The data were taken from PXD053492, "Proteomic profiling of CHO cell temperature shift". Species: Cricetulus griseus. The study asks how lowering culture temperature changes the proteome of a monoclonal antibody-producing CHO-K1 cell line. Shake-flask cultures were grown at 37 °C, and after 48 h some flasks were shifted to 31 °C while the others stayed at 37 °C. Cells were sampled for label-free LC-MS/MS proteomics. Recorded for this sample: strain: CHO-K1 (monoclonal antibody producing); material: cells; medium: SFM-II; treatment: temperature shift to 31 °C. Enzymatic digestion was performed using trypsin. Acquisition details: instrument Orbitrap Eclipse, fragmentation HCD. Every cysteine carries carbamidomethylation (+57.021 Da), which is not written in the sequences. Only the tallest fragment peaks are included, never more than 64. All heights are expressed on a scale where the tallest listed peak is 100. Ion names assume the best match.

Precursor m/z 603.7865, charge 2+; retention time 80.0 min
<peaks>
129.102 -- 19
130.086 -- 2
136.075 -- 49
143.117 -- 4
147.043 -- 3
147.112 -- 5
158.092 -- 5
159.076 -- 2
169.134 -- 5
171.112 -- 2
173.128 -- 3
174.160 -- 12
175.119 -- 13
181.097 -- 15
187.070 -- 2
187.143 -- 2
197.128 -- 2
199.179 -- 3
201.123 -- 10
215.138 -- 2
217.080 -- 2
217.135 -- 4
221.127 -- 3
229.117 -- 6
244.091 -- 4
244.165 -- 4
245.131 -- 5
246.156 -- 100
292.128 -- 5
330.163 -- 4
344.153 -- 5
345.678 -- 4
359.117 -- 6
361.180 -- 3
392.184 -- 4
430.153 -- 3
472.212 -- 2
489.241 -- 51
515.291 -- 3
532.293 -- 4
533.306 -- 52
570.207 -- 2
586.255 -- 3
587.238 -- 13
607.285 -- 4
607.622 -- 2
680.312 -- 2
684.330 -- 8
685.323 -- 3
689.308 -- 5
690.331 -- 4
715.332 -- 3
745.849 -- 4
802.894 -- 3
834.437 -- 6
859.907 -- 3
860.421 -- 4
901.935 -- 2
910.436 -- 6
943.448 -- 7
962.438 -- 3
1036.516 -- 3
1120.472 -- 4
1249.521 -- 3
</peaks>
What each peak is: 175.119 y1; 684.330 y6; 962.438 y8; 245.131 b2; 158.092 y1-NH3; 217.135 a2
Peptide call: LMFMPADEPR - fairly confident
Formula: C53H83N13O15S2 | Theoretical neutral mass: 1205.5573 Da | Mass error: +0.9 ppm | Intensity explained: 7% | Measured neutral mass: 1205.558 Da